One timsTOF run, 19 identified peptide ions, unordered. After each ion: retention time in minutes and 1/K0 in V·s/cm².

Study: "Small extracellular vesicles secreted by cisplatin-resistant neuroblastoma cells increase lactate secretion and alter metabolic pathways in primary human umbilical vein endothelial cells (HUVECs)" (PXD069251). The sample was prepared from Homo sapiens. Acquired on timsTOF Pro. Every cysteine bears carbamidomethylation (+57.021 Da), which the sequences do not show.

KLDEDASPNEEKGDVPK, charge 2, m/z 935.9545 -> 1/K0 1.096, RT 11.5 min
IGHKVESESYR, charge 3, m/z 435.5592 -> 1/K0 0.753, RT 7.9 min
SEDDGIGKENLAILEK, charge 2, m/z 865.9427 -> 1/K0 1.093, RT 29.9 min
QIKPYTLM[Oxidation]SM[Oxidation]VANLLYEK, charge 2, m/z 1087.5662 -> 1/K0 1.237, RT 41.9 min
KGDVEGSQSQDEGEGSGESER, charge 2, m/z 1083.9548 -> 1/K0 1.123, RT 9.2 min
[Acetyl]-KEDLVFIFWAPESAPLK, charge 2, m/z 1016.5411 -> 1/K0 1.157, RT 57.9 min
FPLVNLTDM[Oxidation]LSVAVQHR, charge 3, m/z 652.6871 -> 1/K0 0.923, RT 46.4 min
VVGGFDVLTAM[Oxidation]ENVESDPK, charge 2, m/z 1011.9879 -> 1/K0 1.203, RT 38.1 min
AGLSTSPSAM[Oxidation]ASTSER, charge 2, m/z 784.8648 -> 1/K0 1.003, RT 13.5 min
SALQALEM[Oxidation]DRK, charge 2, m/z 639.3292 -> 1/K0 0.954, RT 17.5 min
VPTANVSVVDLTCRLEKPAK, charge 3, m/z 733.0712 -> 1/K0 0.956, RT 32.8 min
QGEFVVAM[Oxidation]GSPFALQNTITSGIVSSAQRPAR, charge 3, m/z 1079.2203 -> 1/K0 1.213, RT 47.0 min
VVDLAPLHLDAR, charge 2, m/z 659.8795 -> 1/K0 0.986, RT 33.0 min
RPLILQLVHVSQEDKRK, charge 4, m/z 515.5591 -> 1/K0 0.792, RT 23.8 min
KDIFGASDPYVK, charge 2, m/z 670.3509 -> 1/K0 0.948, RT 25.4 min
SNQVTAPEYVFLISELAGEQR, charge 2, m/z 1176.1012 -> 1/K0 1.253, RT 56.4 min
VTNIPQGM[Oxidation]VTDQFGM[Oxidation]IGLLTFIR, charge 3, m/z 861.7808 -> 1/K0 1.069, RT 56.8 min
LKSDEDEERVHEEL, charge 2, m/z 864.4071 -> 1/K0 1.049, RT 15.0 min
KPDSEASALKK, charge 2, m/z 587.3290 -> 1/K0 0.897, RT 11.4 min